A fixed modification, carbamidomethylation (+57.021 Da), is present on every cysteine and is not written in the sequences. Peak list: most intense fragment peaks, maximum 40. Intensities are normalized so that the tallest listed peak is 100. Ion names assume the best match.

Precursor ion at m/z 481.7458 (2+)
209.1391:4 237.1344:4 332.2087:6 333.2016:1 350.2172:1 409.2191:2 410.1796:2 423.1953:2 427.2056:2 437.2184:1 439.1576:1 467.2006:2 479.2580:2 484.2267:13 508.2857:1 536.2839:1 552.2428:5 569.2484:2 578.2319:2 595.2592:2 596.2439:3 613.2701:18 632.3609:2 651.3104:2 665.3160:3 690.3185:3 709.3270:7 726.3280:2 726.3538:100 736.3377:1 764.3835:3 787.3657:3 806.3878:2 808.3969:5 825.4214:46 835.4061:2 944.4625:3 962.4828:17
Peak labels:
y3 +HDR 427.2056
y4 +G 484.2267
y5 +E 613.2701
y6 +L 726.3538
y7 +V 825.4214
b2 +HV 237.1344
b3 +L 350.2172
b4 +E 479.2580
b5 +G 536.2839
y3-17 410.1796
y4-17 467.2006
y5-18 595.2592
y5-17 596.2439
y6-17 709.3270
y7-17 808.3969
b3-18 332.2087
a2 209.1391
a5 508.2857
precursor 962.4828
internal EGHD 439.1576
Best candidate: HVLEGHDR (almost certain, 99%)
Molecular formula: C40H63N15O13
Calculated mass: 961.4730 Da
Precursor neutral mass: 961.477 Da
Order taken from the database: H6-R8

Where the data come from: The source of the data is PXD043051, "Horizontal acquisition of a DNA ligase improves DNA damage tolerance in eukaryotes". Sample origin: Adineta vaga. Conditions of this sample: material: whole animal soluble protein extract. Proteins were proteolysed with trypsin. Data acquired on timsTOF Pro.